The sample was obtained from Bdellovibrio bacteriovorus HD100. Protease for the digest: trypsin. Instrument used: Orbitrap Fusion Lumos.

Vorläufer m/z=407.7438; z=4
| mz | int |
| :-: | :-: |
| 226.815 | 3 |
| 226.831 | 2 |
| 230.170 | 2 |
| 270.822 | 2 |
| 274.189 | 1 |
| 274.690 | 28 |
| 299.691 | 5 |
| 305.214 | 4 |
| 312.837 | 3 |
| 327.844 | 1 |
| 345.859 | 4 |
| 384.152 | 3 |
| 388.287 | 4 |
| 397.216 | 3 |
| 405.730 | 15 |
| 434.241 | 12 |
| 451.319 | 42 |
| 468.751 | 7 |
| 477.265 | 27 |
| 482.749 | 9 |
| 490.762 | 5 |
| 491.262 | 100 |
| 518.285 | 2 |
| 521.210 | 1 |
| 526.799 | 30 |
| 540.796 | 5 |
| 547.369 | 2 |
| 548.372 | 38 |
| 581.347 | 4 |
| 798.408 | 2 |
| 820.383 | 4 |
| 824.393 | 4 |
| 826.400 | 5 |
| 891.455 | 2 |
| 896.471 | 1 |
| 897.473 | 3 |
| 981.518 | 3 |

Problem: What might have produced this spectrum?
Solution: [TMTpro]-RHPDGNVPK[TMTpro] (prob. 0.99)

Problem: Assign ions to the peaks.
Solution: y1+ at 451.319; y2+ at 548.372; y2++ at 274.690; b2++ at 299.691; b4++ at 405.730; b4+++ at 270.822; b5++ at 434.241; b6+ at 981.518; b6++ at 491.262; b6+++ at 327.844; b7++ at 540.796; b2-NH3+ at 581.347; b4-NH3++ at 397.216; b6-NH3++ at 482.749; internal PDGN at 384.152; tag ion at 305.214

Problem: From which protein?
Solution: Methyl-accepting chemotaxis protein (trg, Q6MJZ4), residues 74 to 82.

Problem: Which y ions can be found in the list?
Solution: y1 and y2.